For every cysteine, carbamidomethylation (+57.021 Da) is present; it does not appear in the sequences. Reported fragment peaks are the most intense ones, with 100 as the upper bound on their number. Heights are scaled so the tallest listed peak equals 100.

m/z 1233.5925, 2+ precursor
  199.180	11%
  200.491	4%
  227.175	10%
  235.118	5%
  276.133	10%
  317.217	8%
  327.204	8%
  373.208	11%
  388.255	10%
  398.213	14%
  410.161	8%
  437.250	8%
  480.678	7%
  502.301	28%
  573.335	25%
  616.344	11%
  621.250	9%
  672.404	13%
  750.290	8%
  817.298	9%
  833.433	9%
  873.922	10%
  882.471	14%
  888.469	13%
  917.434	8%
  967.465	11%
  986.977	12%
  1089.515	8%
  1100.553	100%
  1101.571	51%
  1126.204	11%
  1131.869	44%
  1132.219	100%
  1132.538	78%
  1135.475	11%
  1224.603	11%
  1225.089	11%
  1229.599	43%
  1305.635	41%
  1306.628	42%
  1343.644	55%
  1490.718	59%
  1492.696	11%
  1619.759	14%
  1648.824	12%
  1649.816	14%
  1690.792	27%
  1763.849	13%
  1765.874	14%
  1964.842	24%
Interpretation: LIFQNCAEFNEPDSEVANAGIK - secure, 99%
Precursor error: +7.0 ppm; Bonds covered: 14 of 21; Protein: Transcription intermediary factor 1-alpha (TRIM24, O15164); Location: 971-992; Observed mass: 2465.170 Da; Residues the ladder does not order: F3-Q4, P12-D13, S14-E15, A17-N18, G20-K22
Peak annotations:
199.180	a2
227.175	b2
276.133	internal FQ
317.217	y3
388.255	y4
502.301	b4
573.335	y6
616.344	b5
672.404	y7
888.469	y9
1100.553	y11
1229.599	y12
1343.644	y13
1490.718	y14
1619.759	y15
1690.792	y16

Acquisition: organism=Homo sapiens. Enzyme used for proteolysis: trypsin. Peptides were fragmented with HCD.